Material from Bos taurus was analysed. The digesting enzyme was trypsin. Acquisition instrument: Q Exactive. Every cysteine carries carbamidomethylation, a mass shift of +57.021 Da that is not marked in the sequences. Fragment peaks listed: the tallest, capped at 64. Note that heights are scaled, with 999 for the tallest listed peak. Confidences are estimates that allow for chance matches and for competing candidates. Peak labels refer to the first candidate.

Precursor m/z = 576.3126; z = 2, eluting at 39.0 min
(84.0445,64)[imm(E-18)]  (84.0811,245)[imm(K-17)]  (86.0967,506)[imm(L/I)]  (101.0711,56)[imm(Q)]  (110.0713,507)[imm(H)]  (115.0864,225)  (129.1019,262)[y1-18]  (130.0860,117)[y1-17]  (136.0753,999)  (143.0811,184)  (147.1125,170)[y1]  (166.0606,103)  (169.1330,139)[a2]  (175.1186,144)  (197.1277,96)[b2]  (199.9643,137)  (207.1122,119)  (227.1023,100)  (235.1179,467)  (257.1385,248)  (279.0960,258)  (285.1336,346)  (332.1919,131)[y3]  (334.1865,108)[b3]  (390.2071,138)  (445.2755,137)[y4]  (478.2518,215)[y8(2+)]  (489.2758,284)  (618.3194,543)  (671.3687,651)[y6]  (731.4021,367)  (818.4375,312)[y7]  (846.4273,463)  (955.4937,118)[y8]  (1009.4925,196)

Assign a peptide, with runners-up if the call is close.
VPHFPEIGQK (confidence 99%)
Looks chimeric with: AAYDIEVNTR, 2+, precursor 576.29. Ions: b2 143.08, y1 175.12, y3 390.21, y4 489.28, y5 618.32, y6 731.40, y7 846.43, y8 1009.49